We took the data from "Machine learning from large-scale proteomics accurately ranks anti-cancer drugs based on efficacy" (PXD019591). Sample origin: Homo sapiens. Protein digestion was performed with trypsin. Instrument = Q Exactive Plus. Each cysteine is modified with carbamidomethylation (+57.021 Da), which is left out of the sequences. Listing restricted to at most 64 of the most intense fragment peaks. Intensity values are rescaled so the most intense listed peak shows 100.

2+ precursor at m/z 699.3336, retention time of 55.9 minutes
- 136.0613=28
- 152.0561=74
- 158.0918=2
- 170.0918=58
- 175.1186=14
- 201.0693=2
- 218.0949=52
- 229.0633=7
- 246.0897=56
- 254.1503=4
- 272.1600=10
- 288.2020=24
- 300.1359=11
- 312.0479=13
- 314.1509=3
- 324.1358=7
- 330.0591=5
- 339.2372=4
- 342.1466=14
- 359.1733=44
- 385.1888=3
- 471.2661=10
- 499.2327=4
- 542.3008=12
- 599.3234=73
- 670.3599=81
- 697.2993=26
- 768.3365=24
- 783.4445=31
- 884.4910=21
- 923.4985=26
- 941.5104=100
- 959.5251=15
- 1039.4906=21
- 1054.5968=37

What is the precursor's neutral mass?
1396.653 Da [(m/z − 1.00728) × 2].

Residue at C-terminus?
R, arginine.

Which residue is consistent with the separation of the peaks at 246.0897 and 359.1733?
A gap of 113.0836 fits leucine or isoleucine (L/I), residue mass 113.0841.

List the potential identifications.
1) NMLGTLAGANS(+79.97)LR (almost certain)

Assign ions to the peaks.
158.0918	y1-17
175.1186	y1
218.0949	a2
229.0633	b2-17
246.0897	b2
254.1503	int(LGT-18)
272.1600	int(LGT)
288.2020	y2
342.1466	b3-17
359.1733	b3
471.2661	y4-98
499.2327	b5-18
542.3008	y5-98
599.3234	y6-98
670.3599	y7-98
697.2993	y6
768.3365	y7
783.4445	y8-98
884.4910	y9-98
941.5104	y10-98
1039.4906	y10
1054.5968	y11-98